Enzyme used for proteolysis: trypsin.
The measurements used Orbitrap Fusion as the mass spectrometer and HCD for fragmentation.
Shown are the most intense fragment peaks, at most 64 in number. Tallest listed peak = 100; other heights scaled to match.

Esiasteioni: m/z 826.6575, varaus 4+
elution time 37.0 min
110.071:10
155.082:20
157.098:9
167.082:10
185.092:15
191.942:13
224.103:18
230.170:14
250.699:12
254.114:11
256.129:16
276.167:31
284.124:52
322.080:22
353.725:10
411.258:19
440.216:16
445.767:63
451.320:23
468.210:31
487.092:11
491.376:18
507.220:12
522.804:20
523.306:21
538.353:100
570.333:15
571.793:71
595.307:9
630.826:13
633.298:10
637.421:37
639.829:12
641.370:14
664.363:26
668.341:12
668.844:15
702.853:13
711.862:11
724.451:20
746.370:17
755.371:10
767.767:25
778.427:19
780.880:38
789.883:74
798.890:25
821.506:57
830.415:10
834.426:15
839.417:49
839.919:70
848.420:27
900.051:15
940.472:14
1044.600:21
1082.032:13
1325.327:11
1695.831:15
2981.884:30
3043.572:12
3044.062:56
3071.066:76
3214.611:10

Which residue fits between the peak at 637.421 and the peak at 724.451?
The difference is 87.030, which corresponds to serine (S), residue mass 87.032.

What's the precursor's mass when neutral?
Using (m/z − 1.00728) × 4, the mass is 3302.601 Da.

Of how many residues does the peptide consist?
Peptide length = 29 residues.

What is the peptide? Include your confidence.
(tmtpro)-GAHAHSGPTSAGSSSVPSPGQPGS(ph)PSVSK(tmtpro) (prob. 0.99)

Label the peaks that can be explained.
110.071	Imm-H
155.082	GP internal
157.098	PS-CO internal
167.082	PS-H2O internal
185.092	PS internal
256.129	GPT internal
322.080	PGS(ph) internal
353.725	y4-H2O++
411.258	y5++
445.767	y6-H3PO4++
451.320	y1
522.804	y8-H3PO4++
523.306	y8-H3PO4++ 13C
538.353	y2
570.333	b3
571.793	y8++
595.307	b10-H2O++
630.826	b11-H2O++
637.421	y3
639.829	b11++
641.370	b4
668.341	b12++
668.844	b12++ 13C
702.853	b13-H2O++
711.862	b13++
724.451	y4
746.370	b14-H2O++
755.371	b14++
778.427	b5
789.883	b15-H2O++
798.890	b15++
821.506	y5
839.417	b16-H2O++
839.919	b16-H2O++ 13C
848.420	b16++
940.472	b18++
1044.600	y8-H3PO4
1695.831	b16